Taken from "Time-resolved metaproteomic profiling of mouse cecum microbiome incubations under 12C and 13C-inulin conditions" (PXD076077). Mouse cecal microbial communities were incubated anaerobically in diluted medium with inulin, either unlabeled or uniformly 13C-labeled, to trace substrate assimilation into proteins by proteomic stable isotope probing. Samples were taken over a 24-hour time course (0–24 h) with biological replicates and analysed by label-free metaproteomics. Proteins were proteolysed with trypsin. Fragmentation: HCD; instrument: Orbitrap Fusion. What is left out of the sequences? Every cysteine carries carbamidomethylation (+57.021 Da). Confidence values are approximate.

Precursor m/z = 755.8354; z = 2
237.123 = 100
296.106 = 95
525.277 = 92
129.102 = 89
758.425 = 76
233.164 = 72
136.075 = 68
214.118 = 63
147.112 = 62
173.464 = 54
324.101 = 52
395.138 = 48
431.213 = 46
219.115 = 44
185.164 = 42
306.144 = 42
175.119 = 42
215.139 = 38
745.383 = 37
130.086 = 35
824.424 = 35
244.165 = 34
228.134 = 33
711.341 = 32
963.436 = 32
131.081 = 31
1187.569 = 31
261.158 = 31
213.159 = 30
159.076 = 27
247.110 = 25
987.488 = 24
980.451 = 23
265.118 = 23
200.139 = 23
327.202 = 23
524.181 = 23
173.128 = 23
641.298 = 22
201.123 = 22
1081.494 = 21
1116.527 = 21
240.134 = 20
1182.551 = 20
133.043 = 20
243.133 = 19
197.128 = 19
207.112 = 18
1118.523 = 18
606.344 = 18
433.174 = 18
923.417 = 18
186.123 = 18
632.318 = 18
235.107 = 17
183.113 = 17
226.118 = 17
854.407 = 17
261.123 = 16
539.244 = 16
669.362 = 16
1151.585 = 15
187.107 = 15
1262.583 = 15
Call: CYAEYLGEPGSHK (confidence 0.99)
PTMs: only the fixed ones
Theoretical neutral mass: 1509.6558 Da
Precursor mass error: +0.3 ppm
Explained intensity: 33%
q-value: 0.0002
Observed mass: 1509.656 Da
Order taken from the database: C1-Y2, G7-E8, P9-H12
Ion assignments: 147.112 y1+; 525.277 y5+; 711.341 y7+; 824.424 y8+; 987.488 y9+; 1116.527 y10+; 1187.569 y11+; 324.101 b2+; 395.138 b3+; 524.181 b4+; 129.102 y1-H2O+; 130.086 y1-NH3+; 133.043 a1+; 296.106 a2+; 136.075 imm. Y